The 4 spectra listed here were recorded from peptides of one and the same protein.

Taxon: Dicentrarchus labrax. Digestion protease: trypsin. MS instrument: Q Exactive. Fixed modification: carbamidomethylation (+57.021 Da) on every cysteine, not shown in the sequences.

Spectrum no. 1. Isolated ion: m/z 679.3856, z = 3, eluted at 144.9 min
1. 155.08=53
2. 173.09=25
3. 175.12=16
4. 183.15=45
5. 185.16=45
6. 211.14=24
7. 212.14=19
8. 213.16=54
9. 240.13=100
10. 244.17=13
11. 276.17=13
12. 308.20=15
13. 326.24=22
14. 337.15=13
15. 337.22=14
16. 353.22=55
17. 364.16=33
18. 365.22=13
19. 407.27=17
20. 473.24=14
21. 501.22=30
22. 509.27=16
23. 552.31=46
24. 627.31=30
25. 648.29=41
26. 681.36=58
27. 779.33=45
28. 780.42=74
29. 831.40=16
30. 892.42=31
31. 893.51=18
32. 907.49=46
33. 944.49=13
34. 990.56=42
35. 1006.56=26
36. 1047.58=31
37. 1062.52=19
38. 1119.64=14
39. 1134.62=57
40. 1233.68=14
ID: VLLLGSGYVSGPIVEYLTR (0.99)
Matched peaks: 175.12 y1, 276.17 y2, 552.31 y4, 681.36 y5, 780.42 y6, 893.51 y7, 990.56 y8, 1047.58 y9, 1134.62 y10, 1233.68 y11, 213.16 b2, 326.24 b3, 185.16 a2

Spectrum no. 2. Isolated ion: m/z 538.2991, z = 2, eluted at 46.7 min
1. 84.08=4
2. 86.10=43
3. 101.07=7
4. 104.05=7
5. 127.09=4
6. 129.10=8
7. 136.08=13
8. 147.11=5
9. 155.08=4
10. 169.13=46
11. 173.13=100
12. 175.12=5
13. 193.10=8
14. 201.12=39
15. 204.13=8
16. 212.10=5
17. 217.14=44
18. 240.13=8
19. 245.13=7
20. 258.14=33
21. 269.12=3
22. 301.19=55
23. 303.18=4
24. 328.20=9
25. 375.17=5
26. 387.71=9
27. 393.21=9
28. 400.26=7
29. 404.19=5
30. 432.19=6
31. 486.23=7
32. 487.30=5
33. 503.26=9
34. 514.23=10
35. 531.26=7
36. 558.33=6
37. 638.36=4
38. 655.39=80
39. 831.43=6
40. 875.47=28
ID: TVGYPAAIGAR (0.99)
Matched peaks: 175.12 y1, 303.18 y3, 487.30 y5, 558.33 y6, 655.39 y7, 328.20 y7^2+, 875.47 y9, 201.12 b2, 258.14 b3, 638.36 y7-NH3, 240.13 b3-H2O, 173.13 a2, 86.10 imm. L/I, 136.08 imm. Y

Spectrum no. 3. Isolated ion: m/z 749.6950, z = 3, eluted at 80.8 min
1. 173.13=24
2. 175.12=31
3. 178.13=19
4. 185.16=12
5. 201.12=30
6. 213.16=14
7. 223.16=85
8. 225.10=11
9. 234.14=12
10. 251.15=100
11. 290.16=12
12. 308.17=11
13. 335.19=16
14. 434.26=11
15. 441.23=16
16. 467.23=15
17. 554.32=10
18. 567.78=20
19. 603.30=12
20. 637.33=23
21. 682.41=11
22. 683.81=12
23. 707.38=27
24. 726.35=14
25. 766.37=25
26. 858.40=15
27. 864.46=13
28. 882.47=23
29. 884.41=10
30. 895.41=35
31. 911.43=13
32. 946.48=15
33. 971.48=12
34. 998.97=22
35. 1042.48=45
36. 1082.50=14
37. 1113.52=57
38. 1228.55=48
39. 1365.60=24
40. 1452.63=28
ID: HLGLSSSISHDAFEEAVYER (0.99)
Matched peaks: 175.12 y1, 467.23 y3, 637.33 y5, 766.37 y6, 895.41 y7, 1042.48 y8, 1113.52 y9, 1228.55 y10, 1365.60 y11, 1452.63 y12, 998.97 y18^2+, 251.15 b2, 308.17 b3, 882.47 b9, 567.78 b11^2+, 603.30 b12^2+, 290.16 b3-H2O, 864.46 b9-H2O, 223.16 a2, 173.13 internal-LS-CO, 201.12 internal-LS, 225.10 internal-SH

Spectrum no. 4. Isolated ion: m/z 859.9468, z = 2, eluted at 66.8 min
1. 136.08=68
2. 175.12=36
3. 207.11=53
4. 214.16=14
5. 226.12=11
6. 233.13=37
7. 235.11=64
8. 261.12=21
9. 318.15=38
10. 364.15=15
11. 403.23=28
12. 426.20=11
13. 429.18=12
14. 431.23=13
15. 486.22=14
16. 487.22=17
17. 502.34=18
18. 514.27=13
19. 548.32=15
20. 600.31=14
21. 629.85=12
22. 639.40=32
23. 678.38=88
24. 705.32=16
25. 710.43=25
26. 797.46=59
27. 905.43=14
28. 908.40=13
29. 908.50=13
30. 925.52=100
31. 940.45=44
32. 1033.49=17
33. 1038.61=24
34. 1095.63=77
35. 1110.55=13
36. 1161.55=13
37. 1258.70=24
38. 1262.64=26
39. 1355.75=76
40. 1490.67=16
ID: YAEPYGIQSAHTLIR (0.99)
Matched peaks: 175.12 y1, 502.34 y4, 639.40 y5, 710.43 y6, 797.46 y7, 925.52 y8, 1038.61 y9, 1095.63 y10, 548.32 y10^2+, 1258.70 y11, 629.85 y11^2+, 1355.75 y12, 678.38 y12^2+, 235.11 b2, 364.15 b3, 908.50 y8-NH3, 207.11 a2, 233.13 internal-PY-CO, 261.12 internal-PY, 318.15 internal-PYG, 431.23 internal-PYGI, 136.08 imm. Y

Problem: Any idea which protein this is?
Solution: Alpha-aminoadipic semialdehyde synthase, mitochondrial (aass, A0A8C4F600).

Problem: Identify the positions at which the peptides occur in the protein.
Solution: VLLLGSGYVSGPIVEYLTR (519-537), YAEPYGIQSAHTLIR (745-759), HLGLSSSISHDAFEEAVYER (803-822), TVGYPAAIGAR (909-919).

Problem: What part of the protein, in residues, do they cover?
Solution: They account for 65 of the protein's 962 residues (7%).